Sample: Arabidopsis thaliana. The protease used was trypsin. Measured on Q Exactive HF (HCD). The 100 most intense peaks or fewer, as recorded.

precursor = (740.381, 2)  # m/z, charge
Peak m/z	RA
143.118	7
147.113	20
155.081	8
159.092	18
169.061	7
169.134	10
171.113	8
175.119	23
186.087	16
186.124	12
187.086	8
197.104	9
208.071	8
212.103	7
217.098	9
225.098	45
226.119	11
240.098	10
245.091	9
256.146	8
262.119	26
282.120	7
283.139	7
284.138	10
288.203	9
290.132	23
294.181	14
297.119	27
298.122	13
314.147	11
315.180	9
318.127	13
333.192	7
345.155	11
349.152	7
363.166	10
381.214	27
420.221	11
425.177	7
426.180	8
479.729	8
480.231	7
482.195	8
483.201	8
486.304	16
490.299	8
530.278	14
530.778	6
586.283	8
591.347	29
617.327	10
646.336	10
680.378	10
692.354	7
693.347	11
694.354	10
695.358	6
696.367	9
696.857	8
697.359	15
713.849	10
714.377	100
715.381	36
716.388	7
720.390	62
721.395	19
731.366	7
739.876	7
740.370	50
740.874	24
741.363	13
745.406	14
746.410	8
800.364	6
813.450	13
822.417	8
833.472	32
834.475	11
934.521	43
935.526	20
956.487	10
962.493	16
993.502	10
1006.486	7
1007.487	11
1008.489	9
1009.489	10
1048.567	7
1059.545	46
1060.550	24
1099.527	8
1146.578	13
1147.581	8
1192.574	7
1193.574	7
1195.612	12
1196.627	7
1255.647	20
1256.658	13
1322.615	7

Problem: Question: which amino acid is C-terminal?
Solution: Lysine [K].

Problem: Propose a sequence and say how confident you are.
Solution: SHGNKFEWISFK
Probability: 99%
Runners-up: none

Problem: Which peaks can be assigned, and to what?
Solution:
147.113,y1
294.181,y2
381.214,y3
680.378,y5
956.487,y7
1255.647,y10
696.857,y11^2
225.098,b2
282.120,b3
800.364,b7
1099.527,b9
197.104,a2
731.366,precursor-H2O^2
740.370,precursor^2
159.092,imm W
740.874,precursor^2 13C
1256.658,y10 13C

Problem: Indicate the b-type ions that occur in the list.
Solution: b2, b3, b7 and b9.

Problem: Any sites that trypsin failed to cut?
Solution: The number of missed sites is 1: after K5.